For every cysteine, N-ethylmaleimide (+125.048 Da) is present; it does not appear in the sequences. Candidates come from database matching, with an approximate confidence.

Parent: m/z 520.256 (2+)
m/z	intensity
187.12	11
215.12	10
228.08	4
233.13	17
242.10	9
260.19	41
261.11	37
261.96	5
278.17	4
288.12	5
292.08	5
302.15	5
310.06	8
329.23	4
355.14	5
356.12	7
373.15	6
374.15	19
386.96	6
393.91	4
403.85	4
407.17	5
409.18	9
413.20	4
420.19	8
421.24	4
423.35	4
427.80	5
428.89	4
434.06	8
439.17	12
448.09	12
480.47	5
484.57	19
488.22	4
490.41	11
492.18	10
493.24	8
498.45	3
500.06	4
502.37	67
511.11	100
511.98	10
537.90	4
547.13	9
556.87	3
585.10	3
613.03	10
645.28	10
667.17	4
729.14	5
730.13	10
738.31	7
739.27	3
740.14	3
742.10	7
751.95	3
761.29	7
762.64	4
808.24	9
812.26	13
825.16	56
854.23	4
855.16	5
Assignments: a2 at 187.12 | b2 at 215.12 | b3 at 302.15 | b4-H2O at 355.14 | b4 at 373.15 | y3 at 409.18 | b5 at 502.37 | prec-H2O²⁺ at 511.11 | y5 at 667.17 | y6 at 738.31 | y6 13C at 739.27 | y7-NH3 at 808.24 | y7 at 825.16
Plausible peptides:
#1 TLSAEEFSR: 99%
Modified residues: none
Molecular formula: C44H70N12O17
Monoisotopic mass: 1038.4982 Da
Bond coverage: 5 of 8
Measured neutral mass: 1038.497 Da

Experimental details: Proteins were proteolysed with trypsin. Fragmentation was carried out by CID, with Orbitrap Fusion Lumos as the instrument. Fragment masses are of low resolution, good to about 0.5 m/z.